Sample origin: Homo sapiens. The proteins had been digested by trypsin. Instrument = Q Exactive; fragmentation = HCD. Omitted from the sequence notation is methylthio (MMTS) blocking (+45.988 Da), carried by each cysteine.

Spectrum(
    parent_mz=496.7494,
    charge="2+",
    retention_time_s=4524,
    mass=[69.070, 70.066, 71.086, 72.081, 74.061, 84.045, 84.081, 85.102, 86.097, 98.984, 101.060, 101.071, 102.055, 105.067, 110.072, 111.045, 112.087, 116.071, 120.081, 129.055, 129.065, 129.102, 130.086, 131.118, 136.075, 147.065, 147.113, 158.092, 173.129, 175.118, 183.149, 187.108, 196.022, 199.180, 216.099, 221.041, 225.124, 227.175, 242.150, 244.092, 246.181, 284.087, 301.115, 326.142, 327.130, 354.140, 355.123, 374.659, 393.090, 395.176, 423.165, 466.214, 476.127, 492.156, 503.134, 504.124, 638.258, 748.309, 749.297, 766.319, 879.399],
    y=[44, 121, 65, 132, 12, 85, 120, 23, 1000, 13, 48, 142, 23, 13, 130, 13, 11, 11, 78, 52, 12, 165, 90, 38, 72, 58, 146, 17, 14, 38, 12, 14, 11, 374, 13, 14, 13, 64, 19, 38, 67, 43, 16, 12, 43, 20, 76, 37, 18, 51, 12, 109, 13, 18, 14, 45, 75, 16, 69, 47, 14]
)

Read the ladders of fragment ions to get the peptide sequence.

With a charge of 2+, the precursor at m/z 496.7494 amounts to 991.484 Da as a neutral molecule.

Series: y; read from: C-terminus; start: water plus a proton (19.018):
y1 147.113: +128.095 = K
y2 246.181: +99.068 = V
y3 395.176: +148.995 = C(+45.99)
y4 466.214: +71.038 = A
y6 638.258: +172.044 = a gap that may be D + G (this step gives no order)
y7 766.319: +128.061 = Q
y8 879.399: +113.080 = L/I
Subtract the last y ion from the whole peptide (MH+): 113.09 = L/I

From these steps alone: LLQ[172.044 Da]ACVK. Read L as L or I.

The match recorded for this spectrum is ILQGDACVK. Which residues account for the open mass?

GD weighs 172.048, for the gap of 172.044.
Its calculated mass is 991.483 Da, and the precursor gives 991.484.

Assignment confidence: 99%
Peak identities: immonium V at 72.08 | immonium Q-NH3 at 84.05 | immonium K-NH3 at 84.08 | immonium L/I at 86.10 | immonium Q at 101.07 | y1-H2O at 129.10 | y1-NH3 at 130.09 | y1 at 147.11 | a2 at 199.18 | internal-AC at 221.04 | b2 at 227.18 | internal-LQ at 242.15 | internal-GDA at 244.09 | y2 at 246.18 | internal-QGD at 301.12 | y7-H2O²⁺ at 374.66 | internal-GDAC at 393.09 | y3 at 395.18 | y4 at 466.21 | y6 at 638.26 | y7-H2O at 748.31 | y7-NH3 at 749.30 | y7 at 766.32 | y8 at 879.40